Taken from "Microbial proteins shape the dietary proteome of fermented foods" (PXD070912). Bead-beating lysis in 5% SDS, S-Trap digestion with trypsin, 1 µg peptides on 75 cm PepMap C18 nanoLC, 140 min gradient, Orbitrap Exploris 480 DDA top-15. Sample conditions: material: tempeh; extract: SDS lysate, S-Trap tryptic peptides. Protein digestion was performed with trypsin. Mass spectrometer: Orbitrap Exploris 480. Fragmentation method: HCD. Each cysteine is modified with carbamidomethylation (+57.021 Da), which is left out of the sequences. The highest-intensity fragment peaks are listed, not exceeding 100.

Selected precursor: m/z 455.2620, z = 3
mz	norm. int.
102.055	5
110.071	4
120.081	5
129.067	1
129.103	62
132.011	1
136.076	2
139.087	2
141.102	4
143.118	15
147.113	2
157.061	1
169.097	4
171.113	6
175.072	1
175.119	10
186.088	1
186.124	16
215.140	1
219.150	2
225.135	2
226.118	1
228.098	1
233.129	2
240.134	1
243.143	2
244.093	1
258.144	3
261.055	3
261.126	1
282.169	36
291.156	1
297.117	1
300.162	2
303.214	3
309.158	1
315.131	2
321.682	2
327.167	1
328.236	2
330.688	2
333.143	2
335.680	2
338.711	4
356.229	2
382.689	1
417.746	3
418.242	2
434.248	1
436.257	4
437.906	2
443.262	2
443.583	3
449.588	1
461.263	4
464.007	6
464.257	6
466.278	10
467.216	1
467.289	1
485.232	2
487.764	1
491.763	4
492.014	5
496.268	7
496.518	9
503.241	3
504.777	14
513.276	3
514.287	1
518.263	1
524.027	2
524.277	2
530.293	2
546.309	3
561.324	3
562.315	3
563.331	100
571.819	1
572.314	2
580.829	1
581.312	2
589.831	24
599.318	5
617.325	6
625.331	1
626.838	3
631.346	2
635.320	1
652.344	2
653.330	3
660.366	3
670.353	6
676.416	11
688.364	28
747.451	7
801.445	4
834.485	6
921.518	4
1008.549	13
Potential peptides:
1) GKGISSSALPYKR [0.99]
Modified residues: none; Residues whose order the peaks leave open: none
Ion assignments:
563.331: y4
282.169: y4 2+
688.364: b8
589.831: y11 2+
186.124: b2
143.118: int(GI-CO)
504.777: y9 2+
1008.549: y9
676.416: y5
175.119: y1
466.278: y3
496.268: y9-NH3 2+
747.451: y6
834.485: y7
171.113: int(GI)
670.353: b8-H2O
617.325: b7
599.318: b7-H2O
801.445: b9
921.518: y8
169.097: b2-NH3
461.263: y8 2+
338.711: y5 2+
436.257: y12 3+
417.746: y7 2+
303.214: y2
546.309: y4-NH3
561.324: y10 2+
660.366: a8
258.144: int(GIS)
328.236: a4
356.229: b4
530.293: b6
335.680: b8-H2O 2+
443.262: b5
225.135: b3-H2O
581.312: y11-NH3 2+
136.076: Imm-Y
333.143: int(SSSA)
243.143: b3
300.162: b7-H2O 2+
233.129: int(PY-CO)
449.588: p-NH3 3+
175.072: int(SS)
580.829: y11-H2O 2+
240.134: int(GIS-H2O)
261.126: int(PY)
157.061: int(SS-H2O)
226.118: b3-NH3